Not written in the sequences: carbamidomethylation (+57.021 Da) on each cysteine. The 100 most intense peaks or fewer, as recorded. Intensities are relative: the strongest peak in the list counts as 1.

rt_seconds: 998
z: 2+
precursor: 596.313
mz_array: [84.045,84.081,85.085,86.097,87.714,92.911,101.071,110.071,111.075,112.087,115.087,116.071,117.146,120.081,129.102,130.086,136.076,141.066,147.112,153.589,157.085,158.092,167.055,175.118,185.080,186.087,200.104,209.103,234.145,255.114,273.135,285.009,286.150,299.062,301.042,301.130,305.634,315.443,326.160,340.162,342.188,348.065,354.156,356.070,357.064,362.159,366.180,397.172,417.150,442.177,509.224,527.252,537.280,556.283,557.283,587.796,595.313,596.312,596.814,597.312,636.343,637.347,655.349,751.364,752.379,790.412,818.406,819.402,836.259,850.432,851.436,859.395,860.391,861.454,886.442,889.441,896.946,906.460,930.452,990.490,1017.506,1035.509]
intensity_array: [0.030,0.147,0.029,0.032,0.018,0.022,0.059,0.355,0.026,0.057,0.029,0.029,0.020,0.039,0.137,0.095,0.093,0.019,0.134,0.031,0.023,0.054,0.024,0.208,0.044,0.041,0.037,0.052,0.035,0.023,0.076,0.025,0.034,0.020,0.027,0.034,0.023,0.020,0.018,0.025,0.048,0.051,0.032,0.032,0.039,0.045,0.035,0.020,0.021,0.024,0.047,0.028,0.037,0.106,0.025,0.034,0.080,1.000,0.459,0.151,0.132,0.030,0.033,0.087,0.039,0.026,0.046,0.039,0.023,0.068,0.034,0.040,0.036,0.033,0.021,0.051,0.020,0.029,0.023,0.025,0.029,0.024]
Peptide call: ANRVDVYAQR (99%)
Molecular formula: C50H82N18O16
Monoisotopic mass: 1190.6156 Da
Explained intensity: 56%
Backbone bonds with an ion: 8 of 9
Observed mass: 1190.611 Da
Termini: one end was not made by the enzyme
Order not shown by the fragments: A1-N2
Labelled peaks: 84.045 = immonium Q-NH3; 101.071 = immonium Q; 112.087 = immonium R-NH3; 136.076 = immonium Y; 158.092 = a2; 175.118 = y1; 186.087 = b2; 286.150 = y2-NH3; 342.188 = b3; 537.280 = y4; 556.283 = b5; 557.283 = b5 isotope; 587.796 = precursor-NH3^2; 596.312 = precursor^2; 596.814 = precursor^2 isotope; 597.312 = precursor^2 2nd isotope; 636.343 = y5; 637.347 = y5 isotope; 655.349 = b6; 751.364 = y6; 790.412 = a7; 818.406 = b7; 819.402 = b7 isotope; 850.432 = y7; 851.436 = y7 isotope; 861.454 = a8; 889.441 = b8; 1017.506 = b9

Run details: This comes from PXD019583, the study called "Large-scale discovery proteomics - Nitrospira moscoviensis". Source species: Nitrospira moscoviensis. Sample details: run type: fraction series; strain: M-1; genome: NZ_CP011801.1; material: cells; medium: NOB mineral salts medium with nitrite; setting: membrane bioreactor, steady state; extract: soluble protein fraction, high pH reversed-phase fractionated; fraction: high pH fraction 3. Protein digestion was performed with trypsin. The instrument in this experiment was Q Exactive.